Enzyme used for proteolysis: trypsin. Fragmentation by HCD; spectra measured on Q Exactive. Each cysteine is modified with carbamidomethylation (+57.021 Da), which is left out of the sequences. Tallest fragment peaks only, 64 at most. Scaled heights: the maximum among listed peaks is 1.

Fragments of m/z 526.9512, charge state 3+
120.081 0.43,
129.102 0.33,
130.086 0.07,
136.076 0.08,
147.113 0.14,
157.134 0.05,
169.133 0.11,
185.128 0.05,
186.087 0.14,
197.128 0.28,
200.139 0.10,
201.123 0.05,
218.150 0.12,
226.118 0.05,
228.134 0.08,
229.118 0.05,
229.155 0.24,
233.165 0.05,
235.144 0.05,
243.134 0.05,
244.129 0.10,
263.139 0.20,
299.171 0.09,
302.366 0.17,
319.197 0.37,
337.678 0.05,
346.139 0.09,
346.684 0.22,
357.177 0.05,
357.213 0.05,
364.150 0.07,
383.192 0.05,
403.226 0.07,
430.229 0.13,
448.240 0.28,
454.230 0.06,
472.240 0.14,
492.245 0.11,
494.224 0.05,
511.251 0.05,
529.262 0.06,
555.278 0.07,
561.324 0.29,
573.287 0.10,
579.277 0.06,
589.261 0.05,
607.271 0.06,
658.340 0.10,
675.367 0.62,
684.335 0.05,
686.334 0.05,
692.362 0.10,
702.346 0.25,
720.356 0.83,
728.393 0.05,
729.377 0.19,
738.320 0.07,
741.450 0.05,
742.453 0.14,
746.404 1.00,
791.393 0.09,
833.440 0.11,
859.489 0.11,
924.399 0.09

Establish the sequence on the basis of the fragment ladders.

Given a precursor m/z of 526.9512 and a charge of 3+, the neutral mass equals 1577.832 Da.

y series | from C-terminus | start H2O + H+ (19.018):
y1 147.113: +128.095 = K
y2 218.150: +71.037 = A
y3 319.197: +101.047 = T
y4 448.240: +129.043 = E
y5 561.324: +113.084 = L/I
y6 675.367: +114.043 = N
y7 746.404: +71.037 = A
y8 859.489: +113.085 = L/I
MH+ exceeds the last y ion by 719.35, corresponding to a stretch of undetermined residues

With a proton (1.007) as the starting point, the b ladder from the N-terminus reads:
b2 229.118: +228.111 = a gap (could be D + L/I, or E + V, or M + P, in either order)
b3 357.213: +128.095 = K
b4 472.240: +115.027 = D
b5 573.287: +101.047 = T
b6 720.356: +147.069 = F
b7 833.440: +113.084 = L/I

The steps fix [228.111]KDTFLANLETAK, where a mass stands for residues that they leave open. Any L could be I.

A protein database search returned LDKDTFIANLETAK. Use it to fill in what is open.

LD accounts for the 228.111 gap (calc. 228.111).
Its calculated mass is 1577.830 Da, and the precursor gives 1577.832.

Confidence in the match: 99%
Peak assignments: 120.081: Imm-F, 129.102: y1-H2O, 130.086: y1-NH3, 147.113: y1, 157.134: internal IA-CO, 185.128: internal IA, 186.087: internal AN, 200.139: y2-H2O, 201.123: a2, 218.150: y2, 228.134: internal NL, 229.118: b2, 243.134: internal LE, 244.129: internal DK, 299.171: internal IAN, 319.197: y3, 346.139: internal DTF-H2O, 357.177: internal NLE, 357.213: b3, 364.150: internal DTF, 430.229: y4-H2O, 448.240: y4, 454.230: b4-H2O, 472.240: b4, 492.245: internal KDTF, 555.278: b5-H2O, 561.324: y5, 573.287: b5, 658.340: y6-NH3, 675.367: y6, 692.362: a6, 702.346: b6-H2O, 720.356: b6, 728.393: y7-H2O, 729.377: y7-NH3, 746.404: y7, 833.440: b7, 859.489: y8